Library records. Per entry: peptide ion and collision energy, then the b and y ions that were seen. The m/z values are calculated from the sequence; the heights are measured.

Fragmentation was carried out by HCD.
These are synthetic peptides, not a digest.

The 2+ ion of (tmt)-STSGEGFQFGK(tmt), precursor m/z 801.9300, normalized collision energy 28
317.2022	44	b1
376.2757	41	y1
418.2499	40	b2
433.2972	54	y2
505.2820	39	b3
580.3656	59	y3
691.3460	100	b5
708.4242	30	y4
748.3675	37	b6
895.4359	41	b7
912.5141	95	y6
1023.4944	46	b8
1098.5781	34	y8
1170.5629	30	b9
1185.6101	35	y9
1227.5844	22	b10
1286.6578	34	y10

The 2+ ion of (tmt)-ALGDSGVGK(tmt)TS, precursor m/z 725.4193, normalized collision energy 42
301.2073	100	b1
414.2914	33	b2
471.3128	13	b3
564.3555	12	y3
586.3398	87	b4
621.3769	43	y4
622.3741	23	b9 2+
672.8980	4	b10 2+
673.3718	16	b5
720.4453	11	y5
730.3933	36	b6
777.4668	16	y6
829.4617	22	b7
864.4988	43	y7
886.4832	11	b8
979.5258	6	y8
1036.5472	18	y9
1149.6312	15	y10

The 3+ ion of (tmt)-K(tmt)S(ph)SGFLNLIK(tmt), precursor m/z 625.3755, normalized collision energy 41
294.2177	17	b1 2+
358.7470	3	y4 2+
376.2757	100	y1
377.7169	5	b2 2+
421.2329	2	b3 2+
449.7436	5	b4 2+
489.3598	57	y2
517.3340	9	y7 2+
523.2778	8	b5 2+
579.8198	3	b6 2+
587.4281	4	b1
602.4438	21	y3
636.8413	7	b7 2+
716.4868	20	y4
829.5709	7	y5
976.6393	1	y6
1033.6608	2	y7
1120.6927	2	y8

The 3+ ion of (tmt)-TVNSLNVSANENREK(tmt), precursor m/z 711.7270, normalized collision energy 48
331.2179	100	b1
376.2757	51	y1
388.2348	12	y4 2+
430.2863	41	b2
505.3183	24	y2
544.3292	53	b3
588.8121	2	y8 2+
631.3613	60	b4
661.4194	2	y3
695.3678	1	y10 2+
744.4453	20	b5
775.4623	7	y4
858.4882	25	b6
904.5049	1	y5
957.5566	2	b7
1018.5479	3	y6
1044.5887	2	b8
1089.5850	3	y7
1176.6171	8	y8
1275.6854	2	y9
1389.7284	3	y10

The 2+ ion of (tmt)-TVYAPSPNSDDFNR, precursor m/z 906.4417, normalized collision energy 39
175.1190	35	y1
289.1619	7	y2
331.2179	100	b1
430.2863	92	b2
436.2303	90	y3
482.7096	3	y8 2+
551.2573	57	y4
593.3496	90	b3
664.3867	55	b4
666.2842	4	y5
753.3162	4	y6
761.4395	3	b5
848.4716	14	b6
867.3591	2	y7
964.4119	10	y8
1051.4440	4	y9
1059.5673	1	b8
1148.4967	32	y10
1219.5338	12	y11
1261.6262	2	b10
1376.6532	3	b11
1382.5972	11	y12
1481.6655	5	y13
1637.7645	1	b13

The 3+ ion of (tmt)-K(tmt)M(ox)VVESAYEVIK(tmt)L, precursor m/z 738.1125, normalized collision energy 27
489.3598	100	y2
602.4438	100	y3
610.3597	100	b7 2+
691.8914	100	b8 2+
701.5123	50	y4
756.4127	100	b9 2+
805.9468	100	b10 2+

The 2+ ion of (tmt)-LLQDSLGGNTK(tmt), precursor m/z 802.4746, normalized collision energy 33
343.2543	80	b1
376.2757	32	y1
456.3383	50	b2
477.3234	20	y2
584.3969	34	b3
591.3663	13	y3
648.3878	18	y4
699.4238	100	b4
705.4092	60	y5
786.4559	30	b5
818.4933	20	y6
899.5400	24	b6
905.5254	85	y7
956.5614	16	b7
1013.5829	6	b8
1020.5523	38	y8
1127.6259	14	b9
1148.6108	34	y9
1228.6735	12	b10
1261.6949	46	y10

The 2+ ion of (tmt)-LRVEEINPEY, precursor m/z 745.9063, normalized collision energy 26
182.0812	1	y1
311.1237	2	y2
408.1765	36	y3
428.7581	6	b5 2+
485.3002	4	b6 2+
522.2195	5	y4
542.3217	35	b7 2+
590.8480	15	b8 2+
655.3693	100	b9 2+
727.4664	3	b4
856.5090	8	b5
969.5930	10	b6
1083.6360	50	b7
1309.7313	2	b9

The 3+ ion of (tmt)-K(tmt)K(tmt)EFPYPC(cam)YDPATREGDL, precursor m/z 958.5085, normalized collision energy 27
472.8466	2	b2 2+
537.3679	17	b3 2+
587.4281	2	b1
610.9022	21	b4 2+
659.4285	4	b5 2+
697.3063	7	y12 2+
740.9602	37	b6 2+
789.4866	1	b7 2+
827.3643	1	y14 2+
858.4316	84	y8
869.5019	4	b8 2+
951.0336	4	b9 2+
973.4585	1	y9
1008.5471	100	b10 2+
1092.5919	1	b12 2+
1136.5219	1	y10
1144.0487	1	y17 2+
1220.7970	3	b4
1393.6052	7	y12
1480.9131	2	b6

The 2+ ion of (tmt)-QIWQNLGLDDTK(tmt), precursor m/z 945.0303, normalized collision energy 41
358.2288	100	b1
376.2757	17	y1
471.3128	43	b2
477.3234	40	y2
592.3503	15	y3
657.3922	14	b3
707.3773	6	y4
785.4507	10	b4
820.4614	2	y5
877.4828	9	y6
899.4937	9	b5
990.5669	3	y7
1012.5778	2	b6
1069.5992	2	b7
1104.6099	3	y8

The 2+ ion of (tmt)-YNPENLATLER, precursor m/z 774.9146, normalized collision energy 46
175.1190	100	y1
304.1616	10	y2
393.2336	51	b1
417.2456	8	y3
507.2765	87	b2
518.2933	8	y4
589.3304	7	y5
604.3292	5	b3
702.4145	5	y6
733.3718	23	b4
816.4574	7	y7
847.4147	27	b5
945.5000	2	y8
960.4988	4	b6
1042.5527	5	y9
1374.7102	2	b10